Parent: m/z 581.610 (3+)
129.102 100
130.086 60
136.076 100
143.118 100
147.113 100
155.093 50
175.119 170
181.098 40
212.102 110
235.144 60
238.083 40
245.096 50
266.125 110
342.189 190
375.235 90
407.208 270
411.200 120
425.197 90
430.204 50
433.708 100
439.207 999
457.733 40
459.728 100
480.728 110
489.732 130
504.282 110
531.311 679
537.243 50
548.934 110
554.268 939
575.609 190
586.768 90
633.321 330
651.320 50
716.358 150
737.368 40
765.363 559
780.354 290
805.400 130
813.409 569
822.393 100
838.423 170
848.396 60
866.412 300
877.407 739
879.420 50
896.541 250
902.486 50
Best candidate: ANRPDPNTPM[+15.9949]EETVR
Confidence: 98%
Modifications: oxidation on M10
Intensity explained: 73%
Bonds covered: 10 of 14
Protein: Voltage-gated potassium channel subunit beta-2 (Kcnab2, P62482)
Location: 157-171
Observed mass: 1741.808 Da
Peptide ends: one end was not made by the enzyme
Residues the ladder does not order: A1-R3, P4-D5, T13-V14
Interpreted peaks:
175.119  y1
212.102  internal-PN
245.096  internal-PM[+15.9949]
342.189  b3
375.235  y3
407.208  y7-CH4SO²⁺
425.197  b8-NH3²⁺
430.204  y7-H2O²⁺
433.708  b8²⁺
439.207  y7²⁺
457.733  y8-CH4SO²⁺
480.728  y8-H2O²⁺
489.732  y8²⁺
504.282  y4
537.243  b5-NH3
554.268  b5
575.609  precursor-H2O³⁺
586.768  y10-NH3²⁺
633.321  y5
651.320  b6
716.358  y6-CH4SO
737.368  a7
765.363  b7
780.354  y6
813.409  y7-CH4SO
848.396  b8-H2O
866.412  b8
877.407  y7

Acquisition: The origin of the sample is Mus musculus. Cleaved with trypsin. The mass spectrometer used for acquisition was Q Exactive.